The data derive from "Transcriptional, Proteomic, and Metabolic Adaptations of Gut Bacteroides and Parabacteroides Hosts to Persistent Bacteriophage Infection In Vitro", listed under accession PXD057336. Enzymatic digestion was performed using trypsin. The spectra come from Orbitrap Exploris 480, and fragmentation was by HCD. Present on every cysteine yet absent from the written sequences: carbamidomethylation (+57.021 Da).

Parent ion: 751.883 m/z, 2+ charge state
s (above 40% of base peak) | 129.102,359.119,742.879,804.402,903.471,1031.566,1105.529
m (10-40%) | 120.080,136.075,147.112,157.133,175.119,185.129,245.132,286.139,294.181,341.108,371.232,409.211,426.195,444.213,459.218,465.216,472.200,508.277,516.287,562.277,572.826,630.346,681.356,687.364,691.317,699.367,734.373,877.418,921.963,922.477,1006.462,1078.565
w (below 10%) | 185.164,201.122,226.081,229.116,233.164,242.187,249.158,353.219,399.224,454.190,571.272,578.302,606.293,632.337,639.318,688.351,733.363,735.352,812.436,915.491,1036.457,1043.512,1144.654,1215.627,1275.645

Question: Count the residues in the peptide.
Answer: 12 residues long.

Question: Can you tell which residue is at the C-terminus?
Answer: Arginine, written R.

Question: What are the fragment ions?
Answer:
ion	m/z
y1+	175.119
y4+	562.277
y5+	691.317
y6+	804.402
y7+	903.471
y8+	1031.566
y8++	516.287
y9+	1144.654
y9++	572.826
y10++	630.346
y11++	687.364
b3+	359.119
b4+	472.200
b6+	699.367
b2-H2O+	226.081
b3-H2O+	341.108
b4-H2O+	454.190
b6-H2O+	681.356
precursor-H2O++	742.879
internal IK	242.187

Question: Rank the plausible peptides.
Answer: ENDIKVIECNLR
Chance of being right: 0.99
Probable second peptide in the scan: IDGIVEGNIQCTGK (2+), giving y1+ 147.112, b2+ 229.116, b3+ 286.139, b4+ 399.224, y4+ 465.216, y8+ 877.418, y9+ 1006.462, y10+ 1105.529